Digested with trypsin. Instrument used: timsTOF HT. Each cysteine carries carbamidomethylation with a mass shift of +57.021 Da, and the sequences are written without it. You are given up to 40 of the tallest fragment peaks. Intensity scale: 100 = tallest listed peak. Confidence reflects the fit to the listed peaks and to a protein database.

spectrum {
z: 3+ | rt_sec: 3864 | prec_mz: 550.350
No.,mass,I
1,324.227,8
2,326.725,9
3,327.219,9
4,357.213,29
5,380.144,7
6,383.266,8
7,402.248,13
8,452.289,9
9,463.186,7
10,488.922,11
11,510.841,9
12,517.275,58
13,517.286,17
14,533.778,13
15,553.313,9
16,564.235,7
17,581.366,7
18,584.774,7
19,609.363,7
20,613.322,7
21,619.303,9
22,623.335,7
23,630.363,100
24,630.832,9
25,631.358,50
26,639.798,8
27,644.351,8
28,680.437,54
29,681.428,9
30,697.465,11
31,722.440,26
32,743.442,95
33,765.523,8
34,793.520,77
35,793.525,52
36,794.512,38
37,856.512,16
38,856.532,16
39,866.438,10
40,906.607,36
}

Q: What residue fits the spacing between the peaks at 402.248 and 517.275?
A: It works out to 115.027, which fits aspartate (D) (residue mass 115.027).

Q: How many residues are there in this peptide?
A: Length: 14 residues.

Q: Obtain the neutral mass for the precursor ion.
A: Take the m/z, subtract 1.00728, multiply what remains by 3, and you get 1648.028 Da.

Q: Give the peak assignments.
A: b3 at 357.21; y3 at 402.25; b4-H2O at 452.29; y4 at 517.28; y5 at 630.36; b6 at 680.44; b12 2+ at 681.43; y6 at 743.44; a7 at 765.52; b7 at 793.52; y7 at 856.53; b8 at 906.61

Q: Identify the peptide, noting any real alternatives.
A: VEKIPLIIILDNIR - very strong

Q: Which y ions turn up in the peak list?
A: y3, y4, y5, y6 and y7.

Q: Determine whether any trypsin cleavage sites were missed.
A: After K3; 1 in total.